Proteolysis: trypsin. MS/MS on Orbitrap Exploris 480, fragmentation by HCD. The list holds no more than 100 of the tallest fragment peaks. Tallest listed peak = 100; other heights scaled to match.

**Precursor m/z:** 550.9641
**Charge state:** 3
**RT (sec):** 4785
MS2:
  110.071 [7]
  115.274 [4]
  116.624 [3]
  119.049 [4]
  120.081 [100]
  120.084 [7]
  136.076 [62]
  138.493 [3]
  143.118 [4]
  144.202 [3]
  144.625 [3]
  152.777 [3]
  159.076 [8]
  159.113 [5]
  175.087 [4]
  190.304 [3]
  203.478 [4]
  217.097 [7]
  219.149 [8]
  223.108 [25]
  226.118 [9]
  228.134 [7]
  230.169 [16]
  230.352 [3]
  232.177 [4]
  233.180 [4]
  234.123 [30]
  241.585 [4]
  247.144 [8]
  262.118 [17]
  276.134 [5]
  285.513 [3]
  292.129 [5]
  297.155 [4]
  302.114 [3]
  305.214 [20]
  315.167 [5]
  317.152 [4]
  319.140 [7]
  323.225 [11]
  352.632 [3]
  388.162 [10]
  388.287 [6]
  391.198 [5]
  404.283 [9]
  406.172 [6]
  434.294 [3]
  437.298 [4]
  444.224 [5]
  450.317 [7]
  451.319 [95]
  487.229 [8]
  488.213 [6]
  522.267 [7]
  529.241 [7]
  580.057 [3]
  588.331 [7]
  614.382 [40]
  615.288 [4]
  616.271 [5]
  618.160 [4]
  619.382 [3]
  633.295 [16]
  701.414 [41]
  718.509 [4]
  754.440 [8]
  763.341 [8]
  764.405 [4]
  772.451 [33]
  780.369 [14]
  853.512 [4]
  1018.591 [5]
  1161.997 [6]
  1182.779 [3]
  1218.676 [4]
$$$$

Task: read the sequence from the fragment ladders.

With m/z 550.9641 and charge 3+, the precursor has a neutral mass of 1649.870 Da.

y ladder as read from the C-terminus, with water plus a proton (19.018) as the base:
y1 451.319: +432.301 = K(+304.21)
y2 614.382: +163.063 = Y
y3 701.414: +87.032 = S
y4 772.451: +71.037 = A
y6 1018.591: +246.140 = possibly F + V (order not shown)
Whole peptide (MH+) minus the last y ion: 632.29 = a gap of unknown composition

b series | from N-terminus | start H+ (1.007):
b2 262.118: +261.111 = possibly F + N (order not shown)
b3 319.140: +57.022 = G
b4 406.172: +87.032 = S
b6 633.295: +227.123 = possibly A + R, or L/I + N, or Q + V (order not shown)
b7 780.369: +147.074 = F

Given the precursor mass, the b ion at 780.369 and the y ion at 772.451 break bonds that are 99.07 apart: V

So far the sequence reads {261.111}GS{227.123}FVASYK[+304.2071], with masses in place of the unread parts.

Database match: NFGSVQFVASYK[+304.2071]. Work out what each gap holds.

261.111 = NF (calculated 261.111)
227.123 = VQ (calculated 227.127)
Peptide mass: 1649.874 Da (calculated).

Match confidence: 0.99
Fragment assignments: 120.081 [imm. F]; 136.076 [imm. Y]; 159.076 [int. AS]; 219.149 [int. FV-CO]; 228.134 [int. VQ]; 234.123 [a2]; 247.144 [int. FV]; 262.118 [b2]; 276.134 [int. QF]; 292.129 [int. FGS]; 297.155 [int. SVQ-H2O]; 302.114 [b3-NH3]; 305.214 [whole tag]; 315.167 [int. SVQ]; 319.140 [b3]; 388.162 [b4-H2O]; 391.198 [int. FGSV]; 406.172 [b4]; 434.294 [y1-NH3]; 451.319 [y1]; 487.229 [b5-H2O]; 488.213 [b5-NH3]; 614.382 [y2]; 615.288 [b6-H2O]; 616.271 [b6-NH3]; 633.295 [b6]; 701.414 [y3]; 754.440 [y4-H2O]; 763.341 [b7-NH3]; 772.451 [y4]; 780.369 [b7]; 853.512 [y5-H2O]; 1018.591 [y6]